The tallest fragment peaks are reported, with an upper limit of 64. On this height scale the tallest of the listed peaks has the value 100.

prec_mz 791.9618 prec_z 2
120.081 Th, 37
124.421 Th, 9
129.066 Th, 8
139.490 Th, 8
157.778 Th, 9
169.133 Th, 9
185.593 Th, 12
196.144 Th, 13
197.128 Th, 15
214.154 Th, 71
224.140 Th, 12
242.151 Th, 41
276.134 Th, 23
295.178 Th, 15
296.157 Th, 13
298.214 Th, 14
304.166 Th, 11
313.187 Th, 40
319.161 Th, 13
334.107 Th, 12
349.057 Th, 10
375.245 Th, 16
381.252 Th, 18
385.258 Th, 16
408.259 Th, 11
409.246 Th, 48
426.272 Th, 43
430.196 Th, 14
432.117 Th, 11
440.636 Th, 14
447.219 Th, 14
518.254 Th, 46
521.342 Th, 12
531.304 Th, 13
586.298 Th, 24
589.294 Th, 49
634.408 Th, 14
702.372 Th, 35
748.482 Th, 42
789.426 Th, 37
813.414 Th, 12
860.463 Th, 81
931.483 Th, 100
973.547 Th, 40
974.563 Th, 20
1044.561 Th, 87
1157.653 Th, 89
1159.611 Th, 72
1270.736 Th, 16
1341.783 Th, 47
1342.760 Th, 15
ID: QIALLLTQIAAQGDK
Probability: 99%
Molecular formula: C70H123N19O22
Mass error: +0.0 ppm
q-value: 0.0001
From protein: Bifunctional glutamate/proline--tRNA ligase (LOC113498448, A0A7E5W0U1)
Observed mass: 1581.909 Da
Stretches of unproven order: Q1-I2, T7-Q8, G13-K15
Labelled peaks: 214.15 [a2] | 224.14 [b2-H2O] | 242.15 [b2] | 295.18 [b3-H2O] | 296.16 [b3-NH3] | 298.21 [int IAL] | 313.19 [b3] | 319.16 [y3] | 408.26 [b4-H2O] | 409.25 [b4-NH3] | 426.27 [b4] | 430.20 [y4-NH3] | 447.22 [y4] | 518.25 [y5] | 521.34 [b5-H2O] | 589.29 [y6] | 702.37 [y7] | 813.41 [y8-NH3] | 931.48 [y9] | 1044.56 [y10] | 1157.65 [y11] | 1270.74 [y12] | 1341.78 [y13]

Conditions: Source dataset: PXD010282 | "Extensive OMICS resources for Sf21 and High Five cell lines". Species listed for the study: Spodoptera frugiperda and Trichoplusia ni. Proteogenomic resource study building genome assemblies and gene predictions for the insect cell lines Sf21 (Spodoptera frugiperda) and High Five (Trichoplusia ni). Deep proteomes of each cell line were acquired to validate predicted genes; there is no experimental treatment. Conditions of this sample: strain: High Five; material: cells; extract: tryptic peptides, high pH reversed-phase prefractionated; method: MaxQuant Andromeda peak list, HCD FTMS. The protease here was trypsin. Note that fragments of known charge are reported as if singly charged.